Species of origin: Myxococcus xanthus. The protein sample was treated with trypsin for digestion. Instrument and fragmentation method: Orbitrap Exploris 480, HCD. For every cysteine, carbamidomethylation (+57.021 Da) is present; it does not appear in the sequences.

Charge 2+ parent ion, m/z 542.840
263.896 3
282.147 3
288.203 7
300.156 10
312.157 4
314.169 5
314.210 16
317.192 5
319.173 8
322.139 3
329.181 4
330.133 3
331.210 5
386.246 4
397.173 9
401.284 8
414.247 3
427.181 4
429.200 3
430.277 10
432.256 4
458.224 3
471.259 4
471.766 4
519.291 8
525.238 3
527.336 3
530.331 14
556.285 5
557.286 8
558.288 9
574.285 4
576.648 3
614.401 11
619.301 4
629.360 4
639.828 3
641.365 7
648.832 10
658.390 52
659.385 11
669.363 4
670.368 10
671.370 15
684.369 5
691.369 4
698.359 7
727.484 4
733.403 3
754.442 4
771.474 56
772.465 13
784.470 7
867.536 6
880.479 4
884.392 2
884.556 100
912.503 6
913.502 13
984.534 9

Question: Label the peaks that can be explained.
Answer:
288.203 → y2 +IR
401.284 → y3 +L
530.331 → y4 +E
658.390 → y5 +Q
771.474 → y6 +L
386.246 → y6²⁺
884.556 → y7 +L
314.210 → b3 +TVL
641.365 → y5-NH3
754.442 → y6-NH3
867.536 → y7-NH3

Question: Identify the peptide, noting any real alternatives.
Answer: TVLLQELIR [0.99]

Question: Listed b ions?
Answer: b3.

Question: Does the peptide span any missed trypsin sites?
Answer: None were missed.

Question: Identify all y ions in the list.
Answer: y2, y3, y4, y5, y6 and y7.

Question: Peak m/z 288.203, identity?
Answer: The ion y2 accounts for m/z 288.203: the last 2 residues (IR), charge 1+.